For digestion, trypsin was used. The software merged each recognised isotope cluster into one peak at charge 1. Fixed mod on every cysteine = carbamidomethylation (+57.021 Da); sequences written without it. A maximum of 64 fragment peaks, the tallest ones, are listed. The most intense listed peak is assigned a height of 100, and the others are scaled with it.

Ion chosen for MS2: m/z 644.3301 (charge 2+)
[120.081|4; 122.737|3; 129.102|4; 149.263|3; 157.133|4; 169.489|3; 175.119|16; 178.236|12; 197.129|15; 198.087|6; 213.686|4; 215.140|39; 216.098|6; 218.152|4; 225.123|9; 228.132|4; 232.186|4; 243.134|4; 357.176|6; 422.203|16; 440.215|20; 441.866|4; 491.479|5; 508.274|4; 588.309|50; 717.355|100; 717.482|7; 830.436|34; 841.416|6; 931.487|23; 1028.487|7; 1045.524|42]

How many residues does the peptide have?
It has 11 residues.

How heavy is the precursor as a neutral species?
Multiplying (m/z − 1.00728) by 2 gives a neutral mass of 1286.646 Da.

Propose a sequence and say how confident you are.
* EINTLEGQLDR [99%]

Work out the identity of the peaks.
y6 (717.36); y5 (588.31); y9 (1045.52); a2 (215.14); y7 (830.44); y8 (931.49); b4-H2O (440.22); y1 (175.12); b2-H2O (225.12); b3 (357.18); internal NT-H2O (198.09); internal NT (216.10); internal IN (228.13); b2 (243.13)

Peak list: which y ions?
y1, y5, y6, y7, y8 and y9.

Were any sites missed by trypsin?
It has none.